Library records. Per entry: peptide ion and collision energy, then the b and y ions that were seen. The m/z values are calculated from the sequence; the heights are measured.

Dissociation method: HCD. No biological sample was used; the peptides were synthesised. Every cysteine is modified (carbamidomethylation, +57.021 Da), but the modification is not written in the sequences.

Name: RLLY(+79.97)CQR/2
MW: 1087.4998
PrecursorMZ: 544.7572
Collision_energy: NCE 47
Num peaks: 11
175.119 999 y1
270.192 330 b2
303.178 140 y2
383.277 839 b3
463.208 130 y3
626.306 380 b4
706.238 120 y4
786.337 80 b5
819.322 150 y5
914.395 70 b6
932.406 130 y6

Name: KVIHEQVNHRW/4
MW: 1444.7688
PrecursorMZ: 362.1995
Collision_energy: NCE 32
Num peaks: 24
205.097 60 y1
228.171 30 b2
239.660 40 b4++
249.632 320 y3++
304.182 130 b5++
306.654 130 y4++
341.255 50 b3
356.188 70 y5++
361.198 529 y2
368.211 60 b6++
369.181 490 y8+++
406.876 140 y9+++
420.217 40 y6++
439.899 50 y10+++
478.314 60 b4
484.738 170 y7++
498.257 609 y3
553.268 999 y8++
609.810 100 y9++
612.300 709 y4
711.369 370 y5
735.415 20 b6
839.427 330 y6
968.470 400 y7

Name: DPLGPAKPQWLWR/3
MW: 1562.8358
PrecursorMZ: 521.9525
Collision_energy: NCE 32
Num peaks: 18
175.119 70 y1
213.087 290 b2
326.171 110 b3
361.198 50 y2
383.193 90 b4
443.240 80 y6++
474.282 50 y3
507.288 150 y7++
542.806 30 y8++
591.333 260 y9++
602.330 10 b11++
619.843 709 y10++
660.362 80 y4
676.385 230 y11++
788.420 50 y5
885.473 999 y6
1013.568 60 y7
1084.605 50 y8

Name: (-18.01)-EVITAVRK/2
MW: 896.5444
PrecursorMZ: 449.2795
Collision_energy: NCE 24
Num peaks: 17
147.113 80 y1
211.108 50 b2
237.163 10 y4++
287.687 609 y5++
303.214 190 y2
324.192 240 b3
344.229 769 y6++
376.227 10 b7++
393.763 20 y7++
402.282 350 y3
425.239 300 b4
473.319 729 y4
496.277 60 b5
574.367 999 y5
595.345 10 b6
687.451 90 y6
751.446 70 b7

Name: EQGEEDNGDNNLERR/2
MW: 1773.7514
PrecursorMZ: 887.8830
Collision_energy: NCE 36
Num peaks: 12
175.119 470 y1
258.108 90 b2
315.130 40 b3
331.220 210 y2
487.244 50 y8++
544.266 999 y9++
601.779 150 y10++
666.300 150 y11++
759.332 120 y13++
801.433 270 y6
823.362 90 y14++
1087.524 30 y9

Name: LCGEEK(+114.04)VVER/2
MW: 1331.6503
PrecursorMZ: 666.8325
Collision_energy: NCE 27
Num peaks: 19
175.119 70 y1
274.122 310 b2
304.162 110 y2
331.143 50 b3
403.230 150 y3
460.186 40 b4
502.298 130 y4
530.275 90 y8++
589.229 20 b5
610.290 709 y9++
744.436 130 y5
831.367 40 b6
873.479 200 y6
930.435 60 b7
1002.521 100 y7
1029.503 50 b8
1059.543 999 y8
1158.546 30 b9
1219.574 70 y9